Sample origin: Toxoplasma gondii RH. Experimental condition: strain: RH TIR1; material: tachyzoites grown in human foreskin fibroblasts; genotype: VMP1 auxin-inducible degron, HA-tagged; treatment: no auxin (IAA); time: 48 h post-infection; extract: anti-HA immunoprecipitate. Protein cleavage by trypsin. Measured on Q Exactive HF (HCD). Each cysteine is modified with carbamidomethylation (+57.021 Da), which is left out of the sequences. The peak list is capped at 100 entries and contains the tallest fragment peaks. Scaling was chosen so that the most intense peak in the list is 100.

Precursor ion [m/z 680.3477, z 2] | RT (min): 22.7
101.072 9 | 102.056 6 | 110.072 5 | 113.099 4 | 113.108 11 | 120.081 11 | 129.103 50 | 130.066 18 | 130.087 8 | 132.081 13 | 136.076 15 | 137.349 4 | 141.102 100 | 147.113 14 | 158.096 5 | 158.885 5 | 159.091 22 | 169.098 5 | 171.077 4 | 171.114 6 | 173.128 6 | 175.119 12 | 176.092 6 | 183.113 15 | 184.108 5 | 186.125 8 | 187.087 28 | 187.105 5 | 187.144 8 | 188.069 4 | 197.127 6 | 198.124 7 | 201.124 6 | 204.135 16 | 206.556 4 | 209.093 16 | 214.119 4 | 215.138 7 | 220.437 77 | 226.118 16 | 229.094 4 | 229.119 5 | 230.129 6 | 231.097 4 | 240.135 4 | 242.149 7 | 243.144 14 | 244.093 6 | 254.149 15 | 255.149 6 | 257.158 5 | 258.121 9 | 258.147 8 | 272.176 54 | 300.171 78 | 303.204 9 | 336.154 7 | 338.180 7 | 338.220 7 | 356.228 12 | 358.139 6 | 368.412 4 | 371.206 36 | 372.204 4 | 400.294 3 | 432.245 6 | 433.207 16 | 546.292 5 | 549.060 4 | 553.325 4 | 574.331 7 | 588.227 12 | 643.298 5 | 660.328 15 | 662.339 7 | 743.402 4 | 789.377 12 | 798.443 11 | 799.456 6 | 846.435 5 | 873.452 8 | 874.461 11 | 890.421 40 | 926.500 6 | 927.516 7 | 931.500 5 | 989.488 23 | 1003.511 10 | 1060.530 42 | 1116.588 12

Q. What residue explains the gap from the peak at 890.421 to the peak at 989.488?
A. Observed 99.067, residue mass 99.068, matched to valine (V).

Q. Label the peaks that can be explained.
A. 147.11 is y1 | 204.14 is y2 | 303.20 is y3 | 432.25 is y4 | 546.29 is y5 | 660.33 is y6 | 789.38 is y7 | 890.42 is y8 | 989.49 is y9 | 1060.53 is y10 | 300.17 is b2 | 371.21 is b3 | 129.10 is y1-H2O | 130.09 is y1-NH3 | 186.13 is y2-H2O | 187.11 is y2-NH3 | 643.30 is y6-NH3 | 272.18 is a2 | 102.06 is imm. E | 159.09 is imm. W

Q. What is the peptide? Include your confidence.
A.
1. LWAVTENNEVGK - 0.99